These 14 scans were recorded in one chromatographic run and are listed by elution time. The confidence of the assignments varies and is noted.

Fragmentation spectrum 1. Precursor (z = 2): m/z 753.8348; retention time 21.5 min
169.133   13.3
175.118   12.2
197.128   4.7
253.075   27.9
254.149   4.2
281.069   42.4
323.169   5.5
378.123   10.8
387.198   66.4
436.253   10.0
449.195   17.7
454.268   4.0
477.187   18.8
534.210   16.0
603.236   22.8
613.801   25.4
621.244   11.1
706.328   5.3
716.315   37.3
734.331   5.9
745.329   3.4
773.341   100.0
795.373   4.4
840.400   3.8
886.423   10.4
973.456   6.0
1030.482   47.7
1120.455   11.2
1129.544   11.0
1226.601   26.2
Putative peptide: C[+39.9949]HPVGSIPSSDPDR - likely
Peak assignments:
169.133   13.3 = internal PV-CO
175.118   12.2 = y1
197.128   4.7 = internal PV
253.075   27.9 = a2
254.149   4.2 = internal PVG
281.069   42.4 = b2
323.169   5.5 = unknown
378.123   10.8 = b3
387.198   66.4 = y3
436.253   10.0 = unknown
449.195   17.7 = a4
454.268   4.0 = internal PVGSI
477.187   18.8 = b4
534.210   16.0 = b5
603.236   22.8 = b6-H2O
613.801   25.4 = y12++
621.244   11.1 = b6
706.328   5.3 = a7
716.315   37.3 = b7-H2O
734.331   5.9 = b7
745.329   3.4 = parent-NH3++
773.341   100.0 = y7
795.373   4.4 = unknown
840.400   3.8 = unknown
886.423   10.4 = y8
973.456   6.0 = y9
1030.482   47.7 = y10
1120.455   11.2 = unknown
1129.544   11.0 = y11
1226.601   26.2 = y12

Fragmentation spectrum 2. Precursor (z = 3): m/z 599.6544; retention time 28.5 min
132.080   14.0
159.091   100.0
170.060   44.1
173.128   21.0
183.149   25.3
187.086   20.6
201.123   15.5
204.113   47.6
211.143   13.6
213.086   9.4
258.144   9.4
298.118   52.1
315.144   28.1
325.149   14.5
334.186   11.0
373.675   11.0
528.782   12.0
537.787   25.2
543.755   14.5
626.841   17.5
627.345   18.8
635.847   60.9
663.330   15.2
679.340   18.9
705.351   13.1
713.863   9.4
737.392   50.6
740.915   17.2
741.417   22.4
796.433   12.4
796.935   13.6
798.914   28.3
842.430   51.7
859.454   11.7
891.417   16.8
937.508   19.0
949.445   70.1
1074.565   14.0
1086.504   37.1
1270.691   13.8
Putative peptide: ISGLQLVHPTNQNYGR - probable
Matched intensity: 35%
Order not shown by the fragments: Q5-V7, P9-R16
Peak assignments:
132.080   14.0 = unknown
159.091   100.0 = unknown
170.060   44.1 = unknown
173.128   21.0 = a2
183.149   25.3 = unknown
187.086   20.6 = unknown
201.123   15.5 = b2
204.113   47.6 = unknown
211.143   13.6 = unknown
213.086   9.4 = unknown
258.144   9.4 = b3
298.118   52.1 = unknown
315.144   28.1 = unknown
325.149   14.5 = unknown
334.186   11.0 = internal VHP
373.675   11.0 = unknown
528.782   12.0 = unknown
537.787   25.2 = unknown
543.755   14.5 = y9++
626.841   17.5 = unknown
627.345   18.8 = unknown
635.847   60.9 = b12-H2O++
663.330   15.2 = unknown
679.340   18.9 = unknown
705.351   13.1 = y12-NH3++
713.863   9.4 = y12++
737.392   50.6 = unknown
740.915   17.2 = unknown
741.417   22.4 = unknown
796.433   12.4 = unknown
796.935   13.6 = unknown
798.914   28.3 = y14++
842.430   51.7 = y15++
859.454   11.7 = unknown
891.417   16.8 = unknown
937.508   19.0 = unknown
949.445   70.1 = y8
1074.565   14.0 = unknown
1086.504   37.1 = y9
1270.691   13.8 = b12-H2O

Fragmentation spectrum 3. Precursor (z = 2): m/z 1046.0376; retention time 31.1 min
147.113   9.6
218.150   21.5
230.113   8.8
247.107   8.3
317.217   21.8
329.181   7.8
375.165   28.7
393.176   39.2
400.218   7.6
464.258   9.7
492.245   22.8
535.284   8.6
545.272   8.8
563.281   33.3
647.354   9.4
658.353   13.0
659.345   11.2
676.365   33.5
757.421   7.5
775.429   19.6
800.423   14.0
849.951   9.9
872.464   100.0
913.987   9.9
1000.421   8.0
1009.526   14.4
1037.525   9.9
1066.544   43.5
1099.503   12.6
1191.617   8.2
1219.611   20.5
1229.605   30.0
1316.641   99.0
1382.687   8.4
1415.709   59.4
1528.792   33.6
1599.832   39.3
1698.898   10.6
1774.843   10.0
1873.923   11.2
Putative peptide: YTQVALVSYGHPQC[+57.0215]GIVAK - confident
Matched intensity: 84%
Order not shown by the fragments: Y1-T2, P12-Q13, C14-I16
Peak assignments:
147.113   9.6 = y1
218.150   21.5 = y2
230.113   8.8 = internal TQ
247.107   8.3 = b2-H2O
317.217   21.8 = y3
329.181   7.8 = internal TQV
375.165   28.7 = b3-H2O
393.176   39.2 = b3
400.218   7.6 = internal TQVA
464.258   9.7 = unknown
492.245   22.8 = b4
535.284   8.6 = a5
545.272   8.8 = b5-H2O
563.281   33.3 = b5
647.354   9.4 = y6
658.353   13.0 = b6-H2O
659.345   11.2 = b6-NH3
676.365   33.5 = b6
757.421   7.5 = b7-H2O
775.429   19.6 = b7
800.423   14.0 = y15++
849.951   9.9 = y16++
872.464   100.0 = y8
913.987   9.9 = y17++
1000.421   8.0 = unknown
1009.526   14.4 = y9
1037.525   9.9 = parent-NH3++
1066.544   43.5 = y10
1099.503   12.6 = unknown
1191.617   8.2 = a11
1219.611   20.5 = b11
1229.605   30.0 = y11
1316.641   99.0 = unknown
1382.687   8.4 = unknown
1415.709   59.4 = y13
1528.792   33.6 = y14
1599.832   39.3 = y15
1698.898   10.6 = y16
1774.843   10.0 = b16
1873.923   11.2 = b17

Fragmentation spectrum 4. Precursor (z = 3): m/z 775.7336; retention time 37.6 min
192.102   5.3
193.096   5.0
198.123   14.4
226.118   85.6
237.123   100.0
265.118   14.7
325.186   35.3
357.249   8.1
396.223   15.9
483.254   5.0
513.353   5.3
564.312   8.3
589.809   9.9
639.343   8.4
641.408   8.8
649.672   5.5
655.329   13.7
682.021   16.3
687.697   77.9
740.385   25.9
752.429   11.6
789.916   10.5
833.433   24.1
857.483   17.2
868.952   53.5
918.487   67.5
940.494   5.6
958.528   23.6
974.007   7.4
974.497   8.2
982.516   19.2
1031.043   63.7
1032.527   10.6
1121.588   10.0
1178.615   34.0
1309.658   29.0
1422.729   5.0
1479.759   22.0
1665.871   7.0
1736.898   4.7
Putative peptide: none found

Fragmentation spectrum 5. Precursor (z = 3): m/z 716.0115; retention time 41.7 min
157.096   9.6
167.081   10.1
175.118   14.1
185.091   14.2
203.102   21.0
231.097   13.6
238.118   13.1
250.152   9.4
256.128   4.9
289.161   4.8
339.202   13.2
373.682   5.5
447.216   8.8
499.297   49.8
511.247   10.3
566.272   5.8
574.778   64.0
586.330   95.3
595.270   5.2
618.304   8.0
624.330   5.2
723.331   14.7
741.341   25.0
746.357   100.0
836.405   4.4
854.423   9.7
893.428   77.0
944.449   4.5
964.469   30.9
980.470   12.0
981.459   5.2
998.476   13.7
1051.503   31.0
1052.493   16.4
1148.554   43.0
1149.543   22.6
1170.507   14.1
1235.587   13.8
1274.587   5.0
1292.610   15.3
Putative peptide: TEN[+0.9840]GPLQLGSPSAFC[+57.0215]SPINR - probable
Matched intensity: 91%
Order not shown by the fragments: T1-E2, N3-Q7, P17-I18
Peak assignments:
157.096   9.6 = internal SP-CO
167.081   10.1 = internal SP-H2O
175.118   14.1 = y1
185.091   14.2 = internal SP
203.102   21.0 = a2
231.097   13.6 = b2
238.118   13.1 = internal PSA-H2O
250.152   9.4 = y4++
256.128   4.9 = internal PSA
289.161   4.8 = y2
339.202   13.2 = internal PLQ
373.682   5.5 = y6++
447.216   8.8 = y7++
499.297   49.8 = y4
511.247   10.3 = unknown
566.272   5.8 = y10-NH3++
574.778   64.0 = y10++
586.330   95.3 = y5
595.270   5.2 = b6-H2O
618.304   8.0 = y11++
624.330   5.2 = unknown
723.331   14.7 = b7-H2O
741.341   25.0 = b7
746.357   100.0 = y6
836.405   4.4 = b8-H2O
854.423   9.7 = b8
893.428   77.0 = y7
944.449   4.5 = unknown
964.469   30.9 = y8
980.470   12.0 = b10-H2O
981.459   5.2 = b10-NH3
998.476   13.7 = b10
1051.503   31.0 = y9
1052.493   16.4 = unknown
1148.554   43.0 = y10
1149.543   22.6 = unknown
1170.507   14.1 = unknown
1235.587   13.8 = y11
1274.587   5.0 = y12-H2O
1292.610   15.3 = y12

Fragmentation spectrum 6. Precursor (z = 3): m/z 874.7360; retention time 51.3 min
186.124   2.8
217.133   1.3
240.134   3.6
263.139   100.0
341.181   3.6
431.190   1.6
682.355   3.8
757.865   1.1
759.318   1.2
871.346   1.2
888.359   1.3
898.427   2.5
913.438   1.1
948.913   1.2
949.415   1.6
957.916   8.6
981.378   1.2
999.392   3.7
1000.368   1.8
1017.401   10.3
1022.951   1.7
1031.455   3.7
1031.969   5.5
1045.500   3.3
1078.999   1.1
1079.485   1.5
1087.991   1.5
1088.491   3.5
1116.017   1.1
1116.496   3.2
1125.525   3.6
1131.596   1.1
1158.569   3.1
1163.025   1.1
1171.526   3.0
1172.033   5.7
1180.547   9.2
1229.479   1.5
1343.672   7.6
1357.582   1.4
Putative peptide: EKEENEEEPDKPMLTDFLGQPF - probable
Matched intensity: 83%
Order not shown by the fragments: E1-E6, P9-D10, P12-D16, P21-F22
Peak assignments:
186.124   2.8 = unknown
217.133   1.3 = unknown
240.134   3.6 = b2-H2O
263.139   100.0 = y2
341.181   3.6 = internal PDK
431.190   1.6 = y4-NH3
682.355   3.8 = internal PDKPML
757.865   1.1 = unknown
759.318   1.2 = b6
871.346   1.2 = unknown
888.359   1.3 = b7
898.427   2.5 = unknown
913.438   1.1 = unknown
948.913   1.2 = b16-H2O++
949.415   1.6 = b16-NH3++
957.916   8.6 = b16++
981.378   1.2 = unknown
999.392   3.7 = b8-H2O
1000.368   1.8 = b8-NH3
1017.401   10.3 = b8
1022.951   1.7 = b17-NH3++
1031.455   3.7 = b17++
1031.969   5.5 = unknown
1045.500   3.3 = unknown
1078.999   1.1 = b18-H2O++
1079.485   1.5 = b18-NH3++
1087.991   1.5 = b18++
1088.491   3.5 = b18++ isotope
1116.017   1.1 = unknown
1116.496   3.2 = b19++
1125.525   3.6 = unknown
1131.596   1.1 = unknown
1158.569   3.1 = unknown
1163.025   1.1 = unknown
1171.526   3.0 = b20-H2O++
1172.033   5.7 = b20-NH3++
1180.547   9.2 = b20++
1229.479   1.5 = b10
1343.672   7.6 = unknown
1357.582   1.4 = b11

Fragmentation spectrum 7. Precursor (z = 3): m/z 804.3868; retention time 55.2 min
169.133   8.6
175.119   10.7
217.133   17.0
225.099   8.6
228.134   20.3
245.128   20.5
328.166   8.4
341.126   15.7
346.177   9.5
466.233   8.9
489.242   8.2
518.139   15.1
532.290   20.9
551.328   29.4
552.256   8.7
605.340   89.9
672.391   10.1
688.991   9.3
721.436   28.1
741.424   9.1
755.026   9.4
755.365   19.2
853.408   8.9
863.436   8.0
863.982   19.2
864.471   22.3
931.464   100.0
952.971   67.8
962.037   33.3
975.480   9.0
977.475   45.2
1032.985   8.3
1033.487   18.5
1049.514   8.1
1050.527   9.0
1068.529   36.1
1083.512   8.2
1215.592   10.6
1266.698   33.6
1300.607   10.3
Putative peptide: FPTC[+57.0215]PAFFNIFHPNDPVAYR as its M+1 isotope - probable
Matched intensity: 56%
Order not shown by the fragments: P5-I10, P13-D15, P16-Y19
Peak assignments:
169.133   8.6 = unknown
175.119   10.7 = y1
217.133   17.0 = a2
225.099   8.6 = unknown
228.134   20.3 = internal NI
245.128   20.5 = b2
328.166   8.4 = b3-H2O
341.126   15.7 = unknown
346.177   9.5 = b3
466.233   8.9 = y8++
489.242   8.2 = unknown
518.139   15.1 = unknown
532.290   20.9 = unknown
551.328   29.4 = unknown
552.256   8.7 = unknown
605.340   89.9 = y5
672.391   10.1 = unknown
688.991   9.3 = y17+++
721.436   28.1 = unknown
741.424   9.1 = unknown
755.026   9.4 = y19+++
755.365   19.2 = y19+++ isotope
853.408   8.9 = unknown
863.436   8.0 = unknown
863.982   19.2 = unknown
864.471   22.3 = unknown
931.464   100.0 = y8
952.971   67.8 = y16++
962.037   33.3 = unknown
975.480   9.0 = unknown
977.475   45.2 = unknown
1032.985   8.3 = y17++
1033.487   18.5 = y17++ isotope
1049.514   8.1 = unknown
1050.527   9.0 = unknown
1068.529   36.1 = y9
1083.512   8.2 = y18++
1215.592   10.6 = y10
1266.698   33.6 = unknown
1300.607   10.3 = unknown

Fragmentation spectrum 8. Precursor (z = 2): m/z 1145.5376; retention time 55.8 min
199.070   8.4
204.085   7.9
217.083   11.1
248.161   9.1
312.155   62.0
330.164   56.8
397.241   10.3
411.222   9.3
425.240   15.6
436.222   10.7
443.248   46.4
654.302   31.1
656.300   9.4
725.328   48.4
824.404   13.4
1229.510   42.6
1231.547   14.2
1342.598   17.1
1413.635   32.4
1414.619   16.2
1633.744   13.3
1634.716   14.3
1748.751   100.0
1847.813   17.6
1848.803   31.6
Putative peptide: ESILVN[+0.9840]GYALNC[+57.0215]MVASMGMTK - probable
Matched intensity: 87%
Order not shown by the fragments: E1-S2, G7-Y8, N11-M13, S16-M17, G18-M19, T20-K21
Peak assignments:
199.070   8.4 = b2-H2O
204.085   7.9 = unknown
217.083   11.1 = b2
248.161   9.1 = y2
312.155   62.0 = b3-H2O
330.164   56.8 = b3
397.241   10.3 = unknown
411.222   9.3 = unknown
425.240   15.6 = b4-H2O
436.222   10.7 = y4
443.248   46.4 = b4
654.302   31.1 = y6
656.300   9.4 = unknown
725.328   48.4 = y7
824.404   13.4 = y8
1229.510   42.6 = y11
1231.547   14.2 = unknown
1342.598   17.1 = y12
1413.635   32.4 = y13
1414.619   16.2 = unknown
1633.744   13.3 = y15
1634.716   14.3 = unknown
1748.751   100.0 = y16
1847.813   17.6 = y17
1848.803   31.6 = y17 isotope

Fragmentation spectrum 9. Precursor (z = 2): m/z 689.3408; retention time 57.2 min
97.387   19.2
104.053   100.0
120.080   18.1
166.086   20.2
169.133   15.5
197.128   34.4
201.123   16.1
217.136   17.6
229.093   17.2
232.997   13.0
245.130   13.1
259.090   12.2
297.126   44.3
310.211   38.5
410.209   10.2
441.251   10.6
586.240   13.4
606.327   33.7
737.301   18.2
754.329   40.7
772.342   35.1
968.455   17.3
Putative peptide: DINNESVPVLMF - probable
Matched intensity: 89%
Order not shown by the fragments: D1-E5, S6-V7, P8-V9
Peak assignments:
97.387   19.2 = unknown
104.053   100.0 = immonium M
120.080   18.1 = immonium F
166.086   20.2 = y1
169.133   15.5 = internal VP-CO
197.128   34.4 = internal VP
201.123   16.1 = a2
217.136   17.6 = internal LM-CO
229.093   17.2 = internal NN
232.997   13.0 = unknown
245.130   13.1 = internal LM
259.090   12.2 = unknown
297.126   44.3 = y2
310.211   38.5 = internal PVL
410.209   10.2 = y3
441.251   10.6 = internal PVLM
586.240   13.4 = b5
606.327   33.7 = y5
737.301   18.2 = unknown
754.329   40.7 = b7-H2O
772.342   35.1 = b7
968.455   17.3 = b9

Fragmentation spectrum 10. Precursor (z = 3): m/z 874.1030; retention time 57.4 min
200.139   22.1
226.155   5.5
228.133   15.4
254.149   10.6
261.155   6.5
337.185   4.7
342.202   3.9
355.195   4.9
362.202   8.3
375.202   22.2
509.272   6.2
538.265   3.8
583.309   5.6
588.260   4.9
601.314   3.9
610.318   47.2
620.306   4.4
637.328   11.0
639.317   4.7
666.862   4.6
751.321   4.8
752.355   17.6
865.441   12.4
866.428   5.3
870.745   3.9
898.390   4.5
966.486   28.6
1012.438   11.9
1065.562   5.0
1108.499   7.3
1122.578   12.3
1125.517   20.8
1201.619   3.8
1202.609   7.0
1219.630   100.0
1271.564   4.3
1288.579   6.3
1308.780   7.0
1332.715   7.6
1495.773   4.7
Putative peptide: NLFYTSN[+0.9840]GNIYLPGVTLDQFTNK - probable
Matched intensity: 92%
Order not shown by the fragments: N1-L2, S6-G8, N22-K23
Peak assignments:
200.139   22.1 = a2
226.155   5.5 = unknown
228.133   15.4 = b2
254.149   10.6 = internal PGV
261.155   6.5 = y2
337.185   4.7 = unknown
342.202   3.9 = unknown
355.195   4.9 = internal PGVT
362.202   8.3 = y3
375.202   22.2 = b3
509.272   6.2 = y4
538.265   3.8 = b4
583.309   5.6 = internal PGVTLD
588.260   4.9 = unknown
601.314   3.9 = y11-H2O++
610.318   47.2 = y11++
620.306   4.4 = y5-NH3
637.328   11.0 = y5
639.317   4.7 = b5
666.862   4.6 = y12++
751.321   4.8 = unknown
752.355   17.6 = y6
865.441   12.4 = y7
866.428   5.3 = unknown
870.745   3.9 = unknown
898.390   4.5 = b8
966.486   28.6 = y8
1012.438   11.9 = b9
1065.562   5.0 = y9
1108.499   7.3 = b10-NH3
1122.578   12.3 = y10
1125.517   20.8 = b10
1201.619   3.8 = y11-H2O
1202.609   7.0 = y11-NH3
1219.630   100.0 = y11
1271.564   4.3 = b11-NH3
1288.579   6.3 = b11
1308.780   7.0 = unknown
1332.715   7.6 = y12
1495.773   4.7 = y13

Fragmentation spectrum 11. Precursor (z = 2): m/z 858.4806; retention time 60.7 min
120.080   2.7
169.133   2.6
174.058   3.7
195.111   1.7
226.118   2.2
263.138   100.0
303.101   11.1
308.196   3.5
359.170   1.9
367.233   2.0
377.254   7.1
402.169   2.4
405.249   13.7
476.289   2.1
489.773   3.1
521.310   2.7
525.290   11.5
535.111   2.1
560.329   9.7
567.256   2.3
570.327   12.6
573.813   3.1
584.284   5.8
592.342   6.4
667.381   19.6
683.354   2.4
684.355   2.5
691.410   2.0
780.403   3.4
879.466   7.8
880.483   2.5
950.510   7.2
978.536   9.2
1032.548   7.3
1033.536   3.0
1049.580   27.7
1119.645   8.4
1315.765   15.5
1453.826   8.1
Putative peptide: VPNFPQPVVAPPPLPF - probable
Matched intensity: 71%
Order not shown by the fragments: V1-Q6, P12-L14, P15-F16
Peak assignments:
120.080   2.7 = immonium F
169.133   2.6 = a2
174.058   3.7 = unknown
195.111   1.7 = internal PP
226.118   2.2 = internal PQ
263.138   100.0 = y2
303.101   11.1 = unknown
308.196   3.5 = internal PPL
359.170   1.9 = internal PNF
367.233   2.0 = internal PVVA
377.254   7.1 = unknown
402.169   2.4 = unknown
405.249   13.7 = internal PPPL
476.289   2.1 = unknown
489.773   3.1 = unknown
521.310   2.7 = internal PQPVV
525.290   11.5 = unknown
535.111   2.1 = unknown
560.329   9.7 = unknown
567.256   2.3 = unknown
570.327   12.6 = y5
573.813   3.1 = unknown
584.284   5.8 = internal PNFPQ
592.342   6.4 = internal PQPVVA
667.381   19.6 = y6
683.354   2.4 = b6
684.355   2.5 = unknown
691.410   2.0 = unknown
780.403   3.4 = b7
879.466   7.8 = b8
880.483   2.5 = unknown
950.510   7.2 = unknown
978.536   9.2 = b9
1032.548   7.3 = b10-NH3
1033.536   3.0 = unknown
1049.580   27.7 = b10
1119.645   8.4 = unknown
1315.765   15.5 = unknown
1453.826   8.1 = b14

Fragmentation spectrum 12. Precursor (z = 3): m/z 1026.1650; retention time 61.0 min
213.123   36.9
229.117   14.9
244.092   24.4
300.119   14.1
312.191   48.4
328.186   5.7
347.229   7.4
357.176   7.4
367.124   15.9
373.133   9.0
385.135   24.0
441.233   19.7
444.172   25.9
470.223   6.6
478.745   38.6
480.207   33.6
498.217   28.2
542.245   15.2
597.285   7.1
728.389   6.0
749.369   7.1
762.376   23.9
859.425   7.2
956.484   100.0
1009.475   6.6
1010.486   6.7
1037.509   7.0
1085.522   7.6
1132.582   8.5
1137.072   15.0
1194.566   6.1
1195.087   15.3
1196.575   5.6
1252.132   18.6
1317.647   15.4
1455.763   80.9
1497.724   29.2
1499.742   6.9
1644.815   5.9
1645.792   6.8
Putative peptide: NEEAMLDSLNAIEDVAEVHSDFEAVSLK as its M+1 isotope - probable
Matched intensity: 13%
Order not shown by the fragments: N1-E2, M5-L6, S8-E13, D14-V18, H19-V25, S26-K28
Peak assignments:
213.123   36.9 = unknown
229.117   14.9 = unknown
244.092   24.4 = b2
300.119   14.1 = unknown
312.191   48.4 = unknown
328.186   5.7 = unknown
347.229   7.4 = y3
357.176   7.4 = unknown
367.124   15.9 = unknown
373.133   9.0 = b3
385.135   24.0 = unknown
441.233   19.7 = unknown
444.172   25.9 = b4
470.223   6.6 = unknown
478.745   38.6 = unknown
480.207   33.6 = unknown
498.217   28.2 = unknown
542.245   15.2 = unknown
597.285   7.1 = unknown
728.389   6.0 = unknown
749.369   7.1 = unknown
762.376   23.9 = unknown
859.425   7.2 = unknown
956.484   100.0 = unknown
1009.475   6.6 = unknown
1010.486   6.7 = unknown
1037.509   7.0 = unknown
1085.522   7.6 = unknown
1132.582   8.5 = y10
1137.072   15.0 = y21++
1194.566   6.1 = y22++
1195.087   15.3 = unknown
1196.575   5.6 = unknown
1252.132   18.6 = unknown
1317.647   15.4 = unknown
1455.763   80.9 = unknown
1497.724   29.2 = unknown
1499.742   6.9 = unknown
1644.815   5.9 = unknown
1645.792   6.8 = y15

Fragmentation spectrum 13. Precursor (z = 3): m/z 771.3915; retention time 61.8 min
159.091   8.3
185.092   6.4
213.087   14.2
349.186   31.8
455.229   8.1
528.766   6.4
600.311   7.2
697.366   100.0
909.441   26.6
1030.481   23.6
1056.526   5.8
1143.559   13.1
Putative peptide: GGSSQSQAVLDLLFPDPPVTFH - probable
Matched intensity: 97%
Order not shown by the fragments: G1-D11, P15-D16, P18-H22
Peak assignments:
159.091   8.3 = unknown
185.092   6.4 = internal PD-CO
213.087   14.2 = internal PD
349.186   31.8 = y6++
455.229   8.1 = y8++
528.766   6.4 = y9++
600.311   7.2 = y5
697.366   100.0 = y6
909.441   26.6 = y8
1030.481   23.6 = b11
1056.526   5.8 = y9
1143.559   13.1 = b12

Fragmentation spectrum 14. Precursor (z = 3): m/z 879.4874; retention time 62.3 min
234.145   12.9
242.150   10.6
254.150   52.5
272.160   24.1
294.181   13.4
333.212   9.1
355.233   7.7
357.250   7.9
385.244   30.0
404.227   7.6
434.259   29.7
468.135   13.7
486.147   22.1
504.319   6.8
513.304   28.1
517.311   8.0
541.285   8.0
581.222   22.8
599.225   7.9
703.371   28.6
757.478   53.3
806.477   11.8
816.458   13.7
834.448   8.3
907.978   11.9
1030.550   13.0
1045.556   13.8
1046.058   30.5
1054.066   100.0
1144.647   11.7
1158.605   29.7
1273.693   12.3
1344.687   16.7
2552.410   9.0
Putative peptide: ASLLQPPVPIM[+15.9949]QAESNWPLLTVSK as its M+1 isotope - probable
Matched intensity: 47%
Order not shown by the fragments: A1-L3, P6-V8, P9-A13, S15-W17, P18-L20, S23-K24
Peak assignments:
234.145   12.9 = y2
242.150   10.6 = internal LQ
254.150   52.5 = b3-H2O
272.160   24.1 = b3
294.181   13.4 = internal PPV
333.212   9.1 = y3
355.233   7.7 = internal LLQ
357.250   7.9 = a4
385.244   30.0 = b4
404.227   7.6 = unknown
434.259   29.7 = y4
468.135   13.7 = unknown
486.147   22.1 = unknown
504.319   6.8 = internal PPVPI
513.304   28.1 = b5
517.311   8.0 = unknown
541.285   8.0 = unknown
581.222   22.8 = unknown
599.225   7.9 = unknown
703.371   28.6 = unknown
757.478   53.3 = y7
806.477   11.8 = b8
816.458   13.7 = unknown
834.448   8.3 = unknown
907.978   11.9 = unknown
1030.550   13.0 = unknown
1045.556   13.8 = unknown
1046.058   30.5 = unknown
1054.066   100.0 = unknown
1144.647   11.7 = y10
1158.605   29.7 = unknown
1273.693   12.3 = y11
1344.687   16.7 = unknown
2552.410   9.0 = unknown

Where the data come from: This one is from Nezara viridula. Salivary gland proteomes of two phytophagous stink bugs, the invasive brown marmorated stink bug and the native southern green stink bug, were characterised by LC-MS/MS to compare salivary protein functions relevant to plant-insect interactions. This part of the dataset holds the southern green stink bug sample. Protease for the digest: trypsin. Instrument | Q Exactive Plus.